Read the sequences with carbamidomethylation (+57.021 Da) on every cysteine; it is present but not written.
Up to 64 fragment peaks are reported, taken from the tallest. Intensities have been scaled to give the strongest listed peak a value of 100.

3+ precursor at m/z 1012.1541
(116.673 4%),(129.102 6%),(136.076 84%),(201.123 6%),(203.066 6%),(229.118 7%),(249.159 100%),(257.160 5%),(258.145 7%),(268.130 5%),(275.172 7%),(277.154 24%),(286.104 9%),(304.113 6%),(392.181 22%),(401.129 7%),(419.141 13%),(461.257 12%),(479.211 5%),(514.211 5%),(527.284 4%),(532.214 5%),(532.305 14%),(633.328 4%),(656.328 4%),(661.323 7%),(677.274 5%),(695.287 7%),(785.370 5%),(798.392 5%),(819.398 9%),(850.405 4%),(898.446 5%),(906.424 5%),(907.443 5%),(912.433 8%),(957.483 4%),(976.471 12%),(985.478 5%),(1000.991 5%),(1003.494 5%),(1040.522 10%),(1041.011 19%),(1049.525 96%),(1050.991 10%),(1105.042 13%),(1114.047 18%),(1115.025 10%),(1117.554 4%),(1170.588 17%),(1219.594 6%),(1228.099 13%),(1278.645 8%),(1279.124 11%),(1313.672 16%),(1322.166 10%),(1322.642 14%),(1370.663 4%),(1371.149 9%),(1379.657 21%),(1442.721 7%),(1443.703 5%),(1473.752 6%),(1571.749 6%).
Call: YIDSTDLEPSTLQEEPVRYHEAWQK
Match confidence: 0.99
Also possible: none found
Molecular formula: C135H200N34O46 | Monoisotopic mass: 3033.4356 Da | Error: +1.6 ppm | Intensity explained: 79% | Backbone bonds with an ion: 18 of 24 | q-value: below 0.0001 | From protein: CTP synthase 1 (Ctps1, P70698) | Organism: Mus musculus | Precursor neutral mass: 3033.440 Da
Annotated peaks:
275.172 → y2
461.257 → y3
661.323 → y5
798.392 → y6
1117.554 → y8
1313.672 → y10
1442.721 → y11
1571.749 → y12
850.405 → y13^2+
957.483 → y15^2+
1000.991 → y16^2+
1049.525 → y17^2+
1114.047 → y18^2+
1170.588 → y19^2+
1228.099 → y20^2+
1278.645 → y21^2+
1379.657 → y23^2+
277.154 → b2
392.181 → b3
479.211 → b4
695.287 → b6
129.102 → y1-H2O
257.160 → y2-H2O
258.145 → y2-NH3
898.446 → y14-NH3^2+
1040.522 → y17-H2O^2+
1041.011 → y17-NH3^2+
1105.042 → y18-H2O^2+
1219.594 → y20-NH3^2+
1370.663 → y23-H2O^2+
1371.149 → y23-NH3^2+
677.274 → b6-H2O
249.159 → a2
201.123 → int(ID-CO)
203.066 → int(DS)
229.118 → int(ID)
286.104 → int(DST-H2O)
304.113 → int(DST)
419.141 → int(DSTD)
527.284 → int(PSTLQ)
656.328 → int(PSTLQE)
136.076 → imm. Y

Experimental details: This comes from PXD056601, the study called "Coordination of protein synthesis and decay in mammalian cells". Species sampled: Mus musculus. For digestion, trypsin was used. Data were collected with HCD fragmentation on Orbitrap Exploris 480.